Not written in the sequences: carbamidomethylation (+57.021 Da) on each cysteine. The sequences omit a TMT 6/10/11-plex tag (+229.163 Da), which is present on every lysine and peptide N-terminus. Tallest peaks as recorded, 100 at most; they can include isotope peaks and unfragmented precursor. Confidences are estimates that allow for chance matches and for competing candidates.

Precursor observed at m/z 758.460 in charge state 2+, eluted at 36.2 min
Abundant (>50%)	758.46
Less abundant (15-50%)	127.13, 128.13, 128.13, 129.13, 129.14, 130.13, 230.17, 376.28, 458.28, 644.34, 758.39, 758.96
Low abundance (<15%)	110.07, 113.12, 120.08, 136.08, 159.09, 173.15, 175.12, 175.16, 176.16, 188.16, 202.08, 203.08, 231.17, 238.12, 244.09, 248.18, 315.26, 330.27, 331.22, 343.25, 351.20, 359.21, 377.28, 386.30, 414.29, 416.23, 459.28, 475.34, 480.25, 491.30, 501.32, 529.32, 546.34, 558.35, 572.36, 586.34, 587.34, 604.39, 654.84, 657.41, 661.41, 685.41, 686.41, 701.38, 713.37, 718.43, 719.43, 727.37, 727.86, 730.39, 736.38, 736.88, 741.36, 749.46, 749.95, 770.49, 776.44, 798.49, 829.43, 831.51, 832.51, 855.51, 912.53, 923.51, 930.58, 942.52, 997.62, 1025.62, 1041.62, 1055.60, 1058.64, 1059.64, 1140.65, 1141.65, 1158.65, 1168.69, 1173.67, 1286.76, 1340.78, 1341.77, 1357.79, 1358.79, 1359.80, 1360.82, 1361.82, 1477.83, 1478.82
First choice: LN[Deamidated]QVIGGIDK (confidence 99%)
Molecular formula: C62[13C]8H120N14[15N]2O20 | Monoisotopic mass: 1514.9074 Da | Explained intensity: 70% | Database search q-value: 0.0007 | From protein: MCE family protein (EU348_13330, A0A411DP20) | Measured neutral mass: 1514.905 Da
Ion assignments: 127.13 is reporter, 128.13 is reporter, 128.13 is reporter, 129.13 is reporter, 129.14 is reporter, 130.13 is reporter, 230.17 is tag ion, 231.17 is tag ion+i, 244.09 is int(N[Deamidated]Q), 315.26 is a1, 343.25 is b1, 351.20 is y5-NH3²⁺, 376.28 is y1, 377.28 is y1+i, 458.28 is b2, 459.28 is b2+i, 491.30 is y2, 558.35 is a3, 586.34 is b3, 587.34 is b3+i, 604.39 is y3, 657.41 is a4, 661.41 is y4, 685.41 is b4, 686.41 is b4+i, 718.43 is y5, 719.43 is y5+i, 749.46 is p-H2O²⁺, 749.95 is p-H2O²⁺+i, 758.46 is p²⁺, 758.96 is p²⁺+i, 770.49 is a5, 798.49 is b5, 831.51 is y6, 832.51 is y6+i, 855.51 is b6, 912.53 is b7, 930.58 is y7, 997.62 is a8, 1025.62 is b8, 1041.62 is y8-NH3, 1058.64 is y8, 1059.64 is y8+i, 1140.65 is b9, 1141.65 is b9+i, 1173.67 is y9

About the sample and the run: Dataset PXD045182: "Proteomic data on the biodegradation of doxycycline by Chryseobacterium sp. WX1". Derived from Chryseobacterium sp. P567. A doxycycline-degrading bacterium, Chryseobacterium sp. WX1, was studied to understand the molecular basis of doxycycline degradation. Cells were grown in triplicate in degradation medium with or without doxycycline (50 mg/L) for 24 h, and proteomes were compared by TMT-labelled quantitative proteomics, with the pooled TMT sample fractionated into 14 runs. The sample: strain: WX1; material: cells; time: 24 h; medium: doxycycline degradation medium. Proteolysis was carried out with trypsin. Instrument: Orbitrap Exploris 480 (fragmentation by HCD).